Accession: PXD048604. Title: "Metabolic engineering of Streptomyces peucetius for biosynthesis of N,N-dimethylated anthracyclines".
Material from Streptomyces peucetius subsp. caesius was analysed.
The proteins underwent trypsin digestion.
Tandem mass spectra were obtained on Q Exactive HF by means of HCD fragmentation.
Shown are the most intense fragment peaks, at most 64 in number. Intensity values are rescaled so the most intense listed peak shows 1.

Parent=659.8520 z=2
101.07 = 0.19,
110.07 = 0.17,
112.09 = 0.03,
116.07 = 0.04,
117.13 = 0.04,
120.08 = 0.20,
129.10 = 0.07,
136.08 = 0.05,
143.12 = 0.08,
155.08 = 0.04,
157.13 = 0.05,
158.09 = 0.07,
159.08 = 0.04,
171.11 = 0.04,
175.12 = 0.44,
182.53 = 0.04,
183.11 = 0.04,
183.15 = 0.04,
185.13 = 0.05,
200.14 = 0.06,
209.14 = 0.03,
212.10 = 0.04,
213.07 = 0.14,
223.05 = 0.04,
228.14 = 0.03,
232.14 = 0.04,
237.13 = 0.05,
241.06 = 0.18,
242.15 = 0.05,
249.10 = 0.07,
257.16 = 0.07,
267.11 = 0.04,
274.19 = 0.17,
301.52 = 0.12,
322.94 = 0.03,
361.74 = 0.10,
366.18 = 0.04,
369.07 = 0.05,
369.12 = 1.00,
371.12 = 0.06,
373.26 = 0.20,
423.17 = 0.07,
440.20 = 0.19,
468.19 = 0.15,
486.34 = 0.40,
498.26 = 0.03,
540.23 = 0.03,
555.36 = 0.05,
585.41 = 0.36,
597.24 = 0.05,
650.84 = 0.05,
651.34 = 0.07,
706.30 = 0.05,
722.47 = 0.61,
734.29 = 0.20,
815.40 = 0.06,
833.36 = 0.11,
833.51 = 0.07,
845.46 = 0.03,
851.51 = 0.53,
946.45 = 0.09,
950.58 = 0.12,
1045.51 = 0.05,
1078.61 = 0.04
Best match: C(pyrocam)PQVEHVLVVR
Posterior probability: 75%
Observed mass: 1317.689 Da
Matched peaks:
101.07 = 0.19 <Q immonium>,
110.07 = 0.17 <H immonium>,
112.09 = 0.03 <R-NH3 immonium>,
116.07 = 0.04 <unknown>,
117.13 = 0.04 <unknown>,
120.08 = 0.20 <unknown>,
129.10 = 0.07 <unknown>,
136.08 = 0.05 <unknown>,
143.12 = 0.08 <unknown>,
155.08 = 0.04 <unknown>,
157.13 = 0.05 <unknown>,
158.09 = 0.07 <y1-NH3>,
159.08 = 0.04 <unknown>,
171.11 = 0.04 <unknown>,
175.12 = 0.44 <y1>,
182.53 = 0.04 <unknown>,
183.11 = 0.04 <unknown>,
183.15 = 0.04 <unknown>,
185.13 = 0.05 <unknown>,
200.14 = 0.06 <internal-QV-CO>,
209.14 = 0.03 <internal-HV-CO>,
212.10 = 0.04 <unknown>,
213.07 = 0.14 <a2>,
223.05 = 0.04 <b2-H2O>,
228.14 = 0.03 <internal-QV>,
232.14 = 0.04 <unknown>,
237.13 = 0.05 <internal-HV>,
241.06 = 0.18 <b2>,
242.15 = 0.05 <unknown>,
249.10 = 0.07 <internal-EH-H2O>,
257.16 = 0.07 <y2-NH3>,
267.11 = 0.04 <internal-EH>,
274.19 = 0.17 <y2>,
301.52 = 0.12 <unknown>,
322.94 = 0.03 <unknown>,
361.74 = 0.10 <y6^2>,
366.18 = 0.04 <internal-VEH>,
369.07 = 0.05 <unknown>,
369.12 = 1.00 <b3>,
371.12 = 0.06 <unknown>,
373.26 = 0.20 <y3>,
423.17 = 0.07 <unknown>,
440.20 = 0.19 <a4>,
468.19 = 0.15 <b4>,
486.34 = 0.40 <y4>,
498.26 = 0.03 <unknown>,
540.23 = 0.03 <unknown>,
555.36 = 0.05 <unknown>,
585.41 = 0.36 <y5>,
597.24 = 0.05 <b5>,
650.84 = 0.05 <precursor-H2O^2>,
651.34 = 0.07 <precursor-NH3^2>,
706.30 = 0.05 <a6>,
722.47 = 0.61 <y6>,
734.29 = 0.20 <b6>,
815.40 = 0.06 <unknown>,
833.36 = 0.11 <b7>,
833.51 = 0.07 <unknown>,
845.46 = 0.03 <unknown>,
851.51 = 0.53 <y7>,
946.45 = 0.09 <b8>,
950.58 = 0.12 <y8>,
1045.51 = 0.05 <b9>,
1078.61 = 0.04 <unknown>